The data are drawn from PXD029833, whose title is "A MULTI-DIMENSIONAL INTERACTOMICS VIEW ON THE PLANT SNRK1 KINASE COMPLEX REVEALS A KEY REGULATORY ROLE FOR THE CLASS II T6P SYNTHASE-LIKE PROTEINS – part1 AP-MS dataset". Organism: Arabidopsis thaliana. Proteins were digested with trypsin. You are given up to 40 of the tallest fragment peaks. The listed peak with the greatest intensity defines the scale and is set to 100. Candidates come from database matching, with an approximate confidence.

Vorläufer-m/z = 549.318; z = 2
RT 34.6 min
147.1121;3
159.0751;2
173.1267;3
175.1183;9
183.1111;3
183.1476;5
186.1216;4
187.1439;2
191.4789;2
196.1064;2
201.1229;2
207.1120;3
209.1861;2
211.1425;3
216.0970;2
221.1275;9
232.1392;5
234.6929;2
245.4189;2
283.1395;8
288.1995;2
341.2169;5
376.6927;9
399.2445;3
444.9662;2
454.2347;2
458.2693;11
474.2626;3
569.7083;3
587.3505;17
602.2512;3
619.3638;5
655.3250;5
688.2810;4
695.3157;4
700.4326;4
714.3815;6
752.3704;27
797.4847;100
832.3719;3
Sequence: DGKPIIIEGR
How sure: confident
Runners-up: none
Modified residues: none | Formula: C48H84N14O15 | Calculated mass: 1096.6241 Da | Bond coverage: 6 of 9 | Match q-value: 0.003 | Measured neutral mass: 1096.621 Da | Stretches of unproven order: D1-K3, I7-E8
Ions assigned:
175.1183,y1
183.1476,internal PI-CO
186.1216,internal GK
211.1425,internal PI
232.1392,y2
283.1395,b3-H2O
399.2445,y7^2
474.2626,y4
587.3505,y5
700.4326,y6
797.4847,y7